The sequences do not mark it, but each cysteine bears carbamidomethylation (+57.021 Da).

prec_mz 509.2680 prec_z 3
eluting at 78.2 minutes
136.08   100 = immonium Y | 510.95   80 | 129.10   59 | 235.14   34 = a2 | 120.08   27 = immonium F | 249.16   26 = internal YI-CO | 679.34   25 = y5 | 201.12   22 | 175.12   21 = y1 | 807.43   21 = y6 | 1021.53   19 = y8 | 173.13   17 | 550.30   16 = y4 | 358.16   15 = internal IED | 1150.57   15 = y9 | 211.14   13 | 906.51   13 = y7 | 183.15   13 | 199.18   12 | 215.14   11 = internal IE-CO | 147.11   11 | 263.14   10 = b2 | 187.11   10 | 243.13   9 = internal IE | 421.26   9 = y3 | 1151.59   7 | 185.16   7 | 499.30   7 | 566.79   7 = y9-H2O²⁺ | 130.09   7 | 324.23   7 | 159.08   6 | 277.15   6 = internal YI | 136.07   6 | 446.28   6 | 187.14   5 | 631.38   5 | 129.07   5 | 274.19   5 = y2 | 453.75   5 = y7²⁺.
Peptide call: VYIEDVKEEFVR
Confidence in the match: 99%
Modifications: none
Calculated mass: 1524.7824 Da
Matched intensity: 56%
Bond coverage: 10 of 11
Measured neutral mass: 1524.782 Da
Stretches of unproven order: V1-Y2

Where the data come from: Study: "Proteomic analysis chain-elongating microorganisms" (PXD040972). Conditions of this sample: organism: Clostridium kluyveri-dominated enrichment culture; material: cell pellet; medium: mineral medium. Proteins were digested with trypsin. Which instrument and fragmentation? Q Exactive and HCD.